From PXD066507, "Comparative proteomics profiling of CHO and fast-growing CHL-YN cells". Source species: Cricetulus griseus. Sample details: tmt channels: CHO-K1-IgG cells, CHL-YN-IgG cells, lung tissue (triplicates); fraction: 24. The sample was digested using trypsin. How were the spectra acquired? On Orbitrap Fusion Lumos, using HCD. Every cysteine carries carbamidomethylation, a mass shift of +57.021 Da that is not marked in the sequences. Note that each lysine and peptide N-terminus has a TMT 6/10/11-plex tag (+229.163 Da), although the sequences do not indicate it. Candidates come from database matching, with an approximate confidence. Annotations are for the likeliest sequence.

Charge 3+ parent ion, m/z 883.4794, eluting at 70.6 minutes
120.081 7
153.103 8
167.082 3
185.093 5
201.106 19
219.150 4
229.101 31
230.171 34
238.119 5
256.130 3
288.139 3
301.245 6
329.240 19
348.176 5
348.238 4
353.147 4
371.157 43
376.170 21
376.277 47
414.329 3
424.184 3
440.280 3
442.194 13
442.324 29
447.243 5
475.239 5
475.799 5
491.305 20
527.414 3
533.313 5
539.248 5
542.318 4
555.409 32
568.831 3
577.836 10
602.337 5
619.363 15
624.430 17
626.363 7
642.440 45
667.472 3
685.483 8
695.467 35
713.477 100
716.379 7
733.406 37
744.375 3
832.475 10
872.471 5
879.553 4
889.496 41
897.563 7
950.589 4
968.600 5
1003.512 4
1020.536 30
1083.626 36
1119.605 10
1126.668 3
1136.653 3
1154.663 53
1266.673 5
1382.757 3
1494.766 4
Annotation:
y1 376.277
y2 491.305
y3 619.363
y4 733.406
y5 832.475
y6 889.496
y7 1020.536
y8 1119.605
y9 1266.673
y11 1494.766
b1 329.240
b2 442.324
b3 555.409
b4 642.440
b5 713.477
b7 897.563
b8 968.600
b9 1083.626
b10 1154.663
b12 1382.757
y3-NH3 602.337
y4-NH3 716.379
y6-NH3 872.471
y7-NH3 1003.512
b4-H2O 624.430
b5-H2O 695.467
b7-H2O 879.553
b8-H2O 950.589
b10-H2O 1136.653
a1 301.245
a2 414.329
a3 527.414
a5 685.483
a10 1126.668
internal-PS-H2O 167.082
internal-PS 185.093
internal-PM-CO 201.106
internal-PM 229.101
internal-SAP-H2O 238.119
internal-SAP 256.130
internal-VMG 288.139
internal-PSAD 371.157
internal-PMF 376.170
internal-PSADA 442.194
internal-PMFV 475.239
internal-PSADAP 539.248
imm F 120.081
intact tag 230.171
Top candidate: VIISAPSADAPMFVMGVNQDK
Confidence: almost certain
Elemental formula: C112[13C]8H196N26[15N]2O34S2 | Precursor mass error: +1.7 ppm | Explained intensity: 92% | Residues the ladder does not order: P6-S7, P11-M12